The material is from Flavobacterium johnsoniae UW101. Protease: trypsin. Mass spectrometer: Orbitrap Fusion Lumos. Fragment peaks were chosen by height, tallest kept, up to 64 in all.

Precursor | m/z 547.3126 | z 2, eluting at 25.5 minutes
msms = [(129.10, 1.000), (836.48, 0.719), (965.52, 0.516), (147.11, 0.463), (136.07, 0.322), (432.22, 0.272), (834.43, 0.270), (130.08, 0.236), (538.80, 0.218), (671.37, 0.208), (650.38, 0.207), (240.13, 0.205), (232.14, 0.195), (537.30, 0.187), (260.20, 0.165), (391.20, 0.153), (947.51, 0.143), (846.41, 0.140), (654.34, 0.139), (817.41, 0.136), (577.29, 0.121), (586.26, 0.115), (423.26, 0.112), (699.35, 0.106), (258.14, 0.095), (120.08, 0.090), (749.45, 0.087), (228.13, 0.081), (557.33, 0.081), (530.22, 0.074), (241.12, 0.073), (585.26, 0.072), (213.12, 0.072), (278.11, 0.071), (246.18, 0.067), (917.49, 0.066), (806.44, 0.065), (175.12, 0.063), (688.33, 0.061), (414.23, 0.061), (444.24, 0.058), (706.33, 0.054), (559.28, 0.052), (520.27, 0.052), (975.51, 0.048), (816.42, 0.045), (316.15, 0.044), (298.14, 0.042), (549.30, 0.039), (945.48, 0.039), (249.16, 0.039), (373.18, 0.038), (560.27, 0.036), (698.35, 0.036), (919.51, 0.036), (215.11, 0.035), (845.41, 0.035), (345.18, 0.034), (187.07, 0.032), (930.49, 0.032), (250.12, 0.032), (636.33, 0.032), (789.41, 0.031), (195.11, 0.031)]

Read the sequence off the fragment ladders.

Precursor at m/z 547.3126 and 2+, hence neutral mass 1092.611 Da.

y fragments, read from the C-terminus, starting with one water and one proton (19.018):
y1 147.11: +128.09 = K
y2 260.20: +113.09 = L/I
y3 423.26: +163.06 = Y
y4 537.30: +114.04 = N
y5 650.38: +113.08 = L/I
y6 749.45: +99.07 = V
y7 836.48: +87.03 = S
y8 965.52: +129.04 = E
Going from the last y ion to the whole peptide (MH+): 128.10 = K

b series | from N-terminus | start H+ (1.007):
b2 258.14: +257.13 = possibly A + W, or E + K, or R + T (order not shown)
b3 345.18: +87.04 = S
b4 444.24: +99.06 = V
b5 557.33: +113.09 = L/I
b6 671.37: +114.04 = N
b7 834.43: +163.06 = Y
b8 947.51: +113.08 = L/I
Going from the last b ion to the whole peptide (MH+ minus water): 128.10 = K

The match is KESVINYIK (calculated mass 1092.618 Da). Telling L from I takes more than these masses.

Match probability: 99%
Ion assignments:
* 129.10 = y1-H2O
* 130.08 = y1-NH3
* 136.07 = immonium Y
* 147.11 = y1
* 228.13 = internal IN
* 240.13 = b2-H2O
* 241.12 = b2-NH3
* 250.12 = internal NY-CO
* 258.14 = b2
* 260.20 = y2
* 278.11 = internal NY
* 298.14 = internal ESV-H2O
* 316.15 = internal ESV
* 345.18 = b3
* 391.20 = internal INY
* 414.23 = internal SVIN
* 423.26 = y3
* 444.24 = b4
* 520.27 = y4-NH3
* 537.30 = y4
* 538.80 = precursor-NH3++
* 557.33 = b5
* 650.38 = y5
* 654.34 = b6-NH3
* 671.37 = b6
* 749.45 = y6
* 806.44 = a7
* 816.42 = b7-H2O
* 817.41 = b7-NH3
* 834.43 = b7
* 836.48 = y7
* 930.49 = b8-NH3
* 947.51 = b8
* 965.52 = y8